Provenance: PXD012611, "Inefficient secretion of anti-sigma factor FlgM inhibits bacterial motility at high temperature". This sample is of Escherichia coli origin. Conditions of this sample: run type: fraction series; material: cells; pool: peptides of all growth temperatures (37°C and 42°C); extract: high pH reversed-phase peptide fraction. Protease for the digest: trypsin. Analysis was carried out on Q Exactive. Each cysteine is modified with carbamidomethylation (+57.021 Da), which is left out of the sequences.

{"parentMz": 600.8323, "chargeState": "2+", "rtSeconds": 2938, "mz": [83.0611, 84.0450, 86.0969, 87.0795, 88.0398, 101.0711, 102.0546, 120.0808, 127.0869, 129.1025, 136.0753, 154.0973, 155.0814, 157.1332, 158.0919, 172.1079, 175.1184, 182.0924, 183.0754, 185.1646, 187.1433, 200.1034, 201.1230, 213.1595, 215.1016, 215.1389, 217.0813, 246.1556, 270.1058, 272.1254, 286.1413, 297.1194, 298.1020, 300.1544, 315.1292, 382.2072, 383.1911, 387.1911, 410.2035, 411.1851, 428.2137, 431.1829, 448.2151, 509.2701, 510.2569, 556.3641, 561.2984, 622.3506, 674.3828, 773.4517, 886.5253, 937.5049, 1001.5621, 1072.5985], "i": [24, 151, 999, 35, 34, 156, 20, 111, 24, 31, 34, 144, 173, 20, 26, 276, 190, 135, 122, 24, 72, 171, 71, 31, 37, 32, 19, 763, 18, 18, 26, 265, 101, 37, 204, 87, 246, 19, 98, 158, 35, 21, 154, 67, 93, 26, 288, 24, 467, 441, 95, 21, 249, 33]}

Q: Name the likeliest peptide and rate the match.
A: QADIVLLSDAR (very high)

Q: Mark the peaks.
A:
175.1184: y1
246.1556: y2
448.2151: y4
561.2984: y5
674.3828: y6
773.4517: y7
1001.5621: y9
1072.5985: y10
200.1034: b2
315.1292: b3
428.2137: b4
158.0919: y1-NH3
182.0924: b2-H2O
183.0754: b2-NH3
297.1194: b3-H2O
298.1020: b3-NH3
410.2035: b4-H2O
411.1851: b4-NH3
509.2701: b5-H2O
510.2569: b5-NH3
622.3506: b6-H2O
937.5049: b9-H2O
101.0711: a1
172.1079: a2
185.1646: int(IV-CO)
201.1230: int(LS)
213.1595: int(IV)
300.1544: int(ADI)
84.0450: Q-NH3 immonium
86.0969: L/I immonium
88.0398: D immonium

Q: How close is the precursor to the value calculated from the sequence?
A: Error in ppm: -0.8 (calculated m/z 600.8328).

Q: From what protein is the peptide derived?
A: Adenine deaminase (ade, Q7A9L5), residues 340 to 350.

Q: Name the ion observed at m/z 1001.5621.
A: Peak at m/z 1001.5621, assigned y9: the last 9 residues (DIVLLSDAR), charge 1+.

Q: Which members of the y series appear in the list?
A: y1, y2, y4, y5, y6, y7, y9 and y10.